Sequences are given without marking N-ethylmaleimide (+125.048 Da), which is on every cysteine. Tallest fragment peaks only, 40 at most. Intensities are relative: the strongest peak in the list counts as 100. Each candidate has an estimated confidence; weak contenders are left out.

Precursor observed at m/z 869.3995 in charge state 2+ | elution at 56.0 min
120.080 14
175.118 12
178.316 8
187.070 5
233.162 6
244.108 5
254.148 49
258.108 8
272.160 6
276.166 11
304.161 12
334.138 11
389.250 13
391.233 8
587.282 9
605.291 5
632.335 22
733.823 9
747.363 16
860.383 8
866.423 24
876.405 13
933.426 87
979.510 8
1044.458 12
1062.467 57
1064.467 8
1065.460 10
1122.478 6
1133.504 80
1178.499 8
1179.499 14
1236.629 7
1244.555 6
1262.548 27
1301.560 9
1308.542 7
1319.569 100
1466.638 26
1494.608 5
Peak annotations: 1319.57 [y12] | 933.43 [y8] | 1133.50 [y10] | 1062.47 [y9] | 254.15 [b3-H2O] | 1262.55 [y11] | 1466.64 [y13] | 632.34 [y5] | 747.36 [y6] | 120.08 [Imm-F] | 876.41 [y7] | 389.25 [y3] | 175.12 [y1] | 1044.46 [y9-H2O] | 334.14 [int(FGE)] | 276.17 [y2] | 733.82 [y13++] | 1301.56 [y12-H2O] | 587.28 [b6-H2O] | 258.11 [int(GEA)] | 272.16 [b3] | 605.29 [b6] | 187.07 [int(GE)]
Possible sequences: {"ASLFGEAEGEDQDITR": "almost certain, 99%"}
Mods: none; Chemical formula: C72H112N20O30; Theoretical neutral mass: 1736.7853 Da; Share of listed intensity explained: 80%; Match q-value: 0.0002; Neutral mass: 1736.784 Da; Residues the ladder does not order: A1-L3, Q12-D13

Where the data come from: Species listed for the study: Yarrowia lipolytica and Rhodotorula toruloides. Conditions of this sample: strain: IFO0880; material: cells; method: label-free data-dependent acquisition, Orbitrap Fusion Lumos. The sample was digested using trypsin. Precursors were fragmented using HCD.